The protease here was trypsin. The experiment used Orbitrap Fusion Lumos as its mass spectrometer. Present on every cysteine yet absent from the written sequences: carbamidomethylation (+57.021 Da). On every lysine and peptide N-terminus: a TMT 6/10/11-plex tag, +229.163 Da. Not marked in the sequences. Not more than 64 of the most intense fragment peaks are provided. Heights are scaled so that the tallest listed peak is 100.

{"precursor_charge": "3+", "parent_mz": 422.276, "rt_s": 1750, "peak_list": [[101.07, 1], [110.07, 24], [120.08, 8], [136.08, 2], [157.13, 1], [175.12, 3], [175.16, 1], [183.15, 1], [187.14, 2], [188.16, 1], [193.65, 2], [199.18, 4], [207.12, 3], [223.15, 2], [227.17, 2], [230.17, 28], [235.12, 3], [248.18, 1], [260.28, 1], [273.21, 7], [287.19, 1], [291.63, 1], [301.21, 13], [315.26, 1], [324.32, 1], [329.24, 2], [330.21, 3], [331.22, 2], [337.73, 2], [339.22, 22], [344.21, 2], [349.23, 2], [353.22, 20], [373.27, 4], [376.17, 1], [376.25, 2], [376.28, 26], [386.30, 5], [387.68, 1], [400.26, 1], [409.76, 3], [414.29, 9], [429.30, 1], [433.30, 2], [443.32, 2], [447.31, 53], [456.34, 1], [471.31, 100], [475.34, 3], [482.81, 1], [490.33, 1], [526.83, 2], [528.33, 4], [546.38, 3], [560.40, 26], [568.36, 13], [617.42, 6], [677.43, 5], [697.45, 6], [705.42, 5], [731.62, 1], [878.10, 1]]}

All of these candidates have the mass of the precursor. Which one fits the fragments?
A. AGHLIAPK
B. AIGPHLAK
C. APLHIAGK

Answer B: AIGPHLAK. For the b and y ions, the match counts are 3 for A, 13 for B and 5 for C.

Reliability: 0.99
Peak identities:
471.31	b3
447.31	y2
230.17	tag ion
560.40	y3
376.28	y1
110.07	immonium H
353.22	b5++
301.21	b1
568.36	b4
414.29	b2
273.21	a1
697.45	y4
705.42	b5
386.30	a2
677.43	a5
409.76	b6++
235.12	int PH
207.12	int PH-CO
349.23	y4++
344.21	b5-H2O++
443.32	a3
482.81	y7++